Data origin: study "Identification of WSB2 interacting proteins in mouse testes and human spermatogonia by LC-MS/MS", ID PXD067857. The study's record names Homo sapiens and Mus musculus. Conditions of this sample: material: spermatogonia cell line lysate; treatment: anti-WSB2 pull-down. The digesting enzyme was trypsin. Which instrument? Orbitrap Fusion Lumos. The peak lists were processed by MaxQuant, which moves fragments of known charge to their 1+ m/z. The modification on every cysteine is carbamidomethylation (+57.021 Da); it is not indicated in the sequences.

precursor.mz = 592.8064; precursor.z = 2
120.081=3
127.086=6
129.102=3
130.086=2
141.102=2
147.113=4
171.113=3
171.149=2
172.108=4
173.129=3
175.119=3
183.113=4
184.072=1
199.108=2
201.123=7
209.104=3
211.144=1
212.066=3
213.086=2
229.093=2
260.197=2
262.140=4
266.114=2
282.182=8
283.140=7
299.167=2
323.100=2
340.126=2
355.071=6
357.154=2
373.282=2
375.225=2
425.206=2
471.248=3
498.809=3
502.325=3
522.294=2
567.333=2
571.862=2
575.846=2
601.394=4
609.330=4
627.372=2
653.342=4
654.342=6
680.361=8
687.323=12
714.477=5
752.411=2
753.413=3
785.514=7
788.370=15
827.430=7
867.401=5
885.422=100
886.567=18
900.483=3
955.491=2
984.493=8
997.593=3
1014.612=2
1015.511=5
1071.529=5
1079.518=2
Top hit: LSVPTS[-18.0106]EWQR (35%) / LSVPTSE[-18.0106]WQR (35%) / none of these (30%)
Precursor neutral mass: 1183.598 Da
Matched peaks (first sequence): y1 +R at 175.119 | y5 at 687.323 | y6 +T at 788.370 | y7 +P at 885.422 | y8 +V at 984.493 | y9 +S at 1071.529 | b2 +LS at 201.123 | y3-H2O at 471.248 | b2-H2O at 183.113 | b3-H2O at 282.182 | a2 at 173.129 | PT-CO internal at 171.113 | PT internal at 199.108